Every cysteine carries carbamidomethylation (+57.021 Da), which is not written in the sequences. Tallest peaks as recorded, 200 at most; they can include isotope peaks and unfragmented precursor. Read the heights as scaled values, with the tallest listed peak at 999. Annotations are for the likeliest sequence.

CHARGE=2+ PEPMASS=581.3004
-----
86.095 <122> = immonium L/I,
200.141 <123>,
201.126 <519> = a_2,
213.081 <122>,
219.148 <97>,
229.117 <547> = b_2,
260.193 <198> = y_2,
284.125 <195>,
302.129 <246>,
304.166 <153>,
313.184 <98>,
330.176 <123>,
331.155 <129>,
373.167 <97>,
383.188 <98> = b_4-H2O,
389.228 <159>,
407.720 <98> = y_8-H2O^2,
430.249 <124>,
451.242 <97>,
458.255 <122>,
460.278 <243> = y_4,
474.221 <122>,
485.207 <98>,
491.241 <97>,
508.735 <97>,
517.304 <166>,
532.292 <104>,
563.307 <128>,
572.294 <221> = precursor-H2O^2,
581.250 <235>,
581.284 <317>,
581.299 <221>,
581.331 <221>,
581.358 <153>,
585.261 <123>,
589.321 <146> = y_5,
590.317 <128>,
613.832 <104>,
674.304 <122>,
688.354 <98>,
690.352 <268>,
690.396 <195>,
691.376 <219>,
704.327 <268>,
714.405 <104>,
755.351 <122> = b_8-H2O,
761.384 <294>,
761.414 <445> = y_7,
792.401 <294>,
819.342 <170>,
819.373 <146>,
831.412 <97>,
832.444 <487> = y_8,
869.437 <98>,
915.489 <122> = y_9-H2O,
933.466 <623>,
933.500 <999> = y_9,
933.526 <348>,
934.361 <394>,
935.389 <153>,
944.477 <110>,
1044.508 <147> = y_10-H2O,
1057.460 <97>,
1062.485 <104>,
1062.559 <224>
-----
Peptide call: VETAATEAELK
Confidence: 99%
Modifications: none
Chemical formula: C49H84N12O20
Monoisotopic mass: 1160.5925 Da
Bonds covered: 6 of 10
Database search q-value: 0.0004
Residues whose order the peaks leave open: V1-E2, A5-T6, A8-E9, L10-K11

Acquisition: Sample from Homo sapiens. Tryptic peptides from 4 µg cell lysate, injected onto 2 m monolithic silica C18 capillary column (100 µm i.d.), 8 h gradient at 500 nL/min, TripleTOF 5600. Sample conditions: material: induced pluripotent stem cells; strain: 32R1-P32. The proteins underwent trypsin digestion. Spectrometer: TripleTOF 5600.